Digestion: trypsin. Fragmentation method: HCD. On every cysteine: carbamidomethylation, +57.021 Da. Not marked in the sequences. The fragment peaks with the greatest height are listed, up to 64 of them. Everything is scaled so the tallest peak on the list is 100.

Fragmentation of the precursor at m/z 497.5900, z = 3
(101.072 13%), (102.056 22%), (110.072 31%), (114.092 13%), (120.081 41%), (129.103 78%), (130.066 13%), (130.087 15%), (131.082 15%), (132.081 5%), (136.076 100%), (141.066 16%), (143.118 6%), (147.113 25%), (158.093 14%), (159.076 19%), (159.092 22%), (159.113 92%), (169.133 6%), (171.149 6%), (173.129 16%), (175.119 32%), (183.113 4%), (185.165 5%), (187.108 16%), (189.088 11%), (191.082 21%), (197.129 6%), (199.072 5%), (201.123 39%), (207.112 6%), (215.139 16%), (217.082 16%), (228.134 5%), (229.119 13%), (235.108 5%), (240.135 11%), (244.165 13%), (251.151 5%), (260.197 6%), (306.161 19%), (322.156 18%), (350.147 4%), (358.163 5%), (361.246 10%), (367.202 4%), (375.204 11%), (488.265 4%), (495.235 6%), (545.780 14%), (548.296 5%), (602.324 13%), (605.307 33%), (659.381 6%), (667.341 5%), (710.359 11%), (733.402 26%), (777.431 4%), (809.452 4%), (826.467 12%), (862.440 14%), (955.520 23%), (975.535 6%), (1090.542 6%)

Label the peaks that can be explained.
175.119	y(1)
306.161	y(2)
548.296	y(4)
605.307	y(5)
733.402	y(6)
367.202	y(6)^2+
862.440	y(7)
975.535	y(8)
488.265	y(8)^2+
1090.542	y(9)
545.780	y(9)^2+
602.324	y(10)^2+
710.359	y(12)^2+
159.076	b(2)
158.093	y(1)-NH3
141.066	b(2)-H2O
131.082	a(2)
358.163	int. ELD
102.056	Imm-E

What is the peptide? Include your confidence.
ASELDLEKGLEMR
ID confidence: almost certain
Not ruled out: none found

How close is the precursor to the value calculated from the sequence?
That is an error of +2.4 ppm, since the calculated m/z is 497.5888.

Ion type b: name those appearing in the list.
b2.

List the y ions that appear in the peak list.
y1, y2, y4, y5, y6, y7, y8, y9, y10 and y12.

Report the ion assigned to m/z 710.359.
The ion y(12)^2+ accounts for m/z 710.359: the last 12 residues (SELDLEKGLEMR), charge 2+.